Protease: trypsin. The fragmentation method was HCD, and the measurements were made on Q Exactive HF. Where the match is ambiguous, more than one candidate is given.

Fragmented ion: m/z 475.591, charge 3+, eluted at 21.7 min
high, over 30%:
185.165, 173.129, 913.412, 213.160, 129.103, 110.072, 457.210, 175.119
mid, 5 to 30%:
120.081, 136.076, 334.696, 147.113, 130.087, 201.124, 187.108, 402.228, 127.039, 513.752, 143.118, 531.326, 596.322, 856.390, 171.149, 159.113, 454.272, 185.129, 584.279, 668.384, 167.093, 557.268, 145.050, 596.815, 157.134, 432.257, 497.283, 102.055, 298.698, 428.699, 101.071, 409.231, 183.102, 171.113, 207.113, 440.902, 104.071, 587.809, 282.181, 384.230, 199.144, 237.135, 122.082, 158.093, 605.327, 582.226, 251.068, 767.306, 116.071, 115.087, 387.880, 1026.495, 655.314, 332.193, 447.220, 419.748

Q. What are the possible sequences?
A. IVVSIGGGSAHDNAK
Confidence in the match: firm, 99%

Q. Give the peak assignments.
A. 110.072: imm H | 129.103: y1-H2O | 130.087: y1-NH3 | 143.118: int(IG-CO) | 147.113: y1 | 159.113: int(VS-CO) | 171.113: int(IG) | 171.149: int(VV-CO) | 185.165: a2 | 187.108: int(VS) | 199.144: int(VV) | 201.124: y2-NH3 | 213.160: b2 | 332.193: y3 | 428.699: y9++ | 447.220: y4 | 457.210: y10++ | 513.752: y11++ | 557.268: y12++ | 584.279: y5 | 655.314: y6 | 856.390: y9 | 913.412: y10 | 1026.495: y11

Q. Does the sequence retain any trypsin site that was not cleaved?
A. Count: 0.

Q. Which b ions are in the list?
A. b2.

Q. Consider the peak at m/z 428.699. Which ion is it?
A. The identity of the m/z 428.699 peak is y9++: the last 9 residues (GGSAHDNAK), charge 2+.